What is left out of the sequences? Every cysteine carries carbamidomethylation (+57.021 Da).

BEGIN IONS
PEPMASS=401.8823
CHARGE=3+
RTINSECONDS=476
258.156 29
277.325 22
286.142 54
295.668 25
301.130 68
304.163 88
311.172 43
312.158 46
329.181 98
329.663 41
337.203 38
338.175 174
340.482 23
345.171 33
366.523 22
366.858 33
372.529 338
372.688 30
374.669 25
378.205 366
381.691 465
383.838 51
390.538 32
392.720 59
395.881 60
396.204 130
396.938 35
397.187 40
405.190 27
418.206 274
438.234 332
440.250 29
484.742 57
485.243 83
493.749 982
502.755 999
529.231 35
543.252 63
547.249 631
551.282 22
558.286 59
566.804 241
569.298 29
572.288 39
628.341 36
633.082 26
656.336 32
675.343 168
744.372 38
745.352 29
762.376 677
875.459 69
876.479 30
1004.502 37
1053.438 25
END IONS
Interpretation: AKEISKENER, 99%
Molecular formula: C49H86N16O19
Calculated mass: 1202.6255 Da
Explained intensity: 81%
Backbone bonds with an ion: 8 of 9
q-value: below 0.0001
Measured neutral mass: 1202.625 Da
Order not fixed by the main ion series: E9-R10
Peaks accounted for: 304.163 y2+ +ER; 418.206 y3+ +N; 547.249 y4+ +E; 675.343 y5+ +K; 338.175 y5++; 762.376 y6+ +S; 381.691 y6++; 875.459 y7+ +I; 438.234 y7++; 1004.502 y8+ +E; 502.755 y8++; 566.804 y9++ +K; 378.205 y9+++; 329.181 b3+ +AKE; 329.663 y5-NH3++; 744.372 y6-H2O+; 745.352 y6-NH3+; 372.688 y6-H2O++; 493.749 y8-H2O++; 558.286 y9-NH3++; 311.172 b3-H2O+; 312.158 b3-NH3+; 395.881 prec-H2O+++; 396.204 prec-NH3+++

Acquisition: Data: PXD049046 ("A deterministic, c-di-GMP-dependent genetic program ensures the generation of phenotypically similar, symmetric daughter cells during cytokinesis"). The analysed material came from Myxococcus xanthus. Sample conditions: material: cells; treatment: biotin 100 µM and cephalexin 35 µg/ml; time: 4 h; medium: 1% CTT liquid medium; extract: streptavidin enrichment of biotinylated proteins, on-bead tryptic digest. Cleavage enzyme: trypsin. Instrument used: Orbitrap Exploris 480. Fragmentation used: HCD.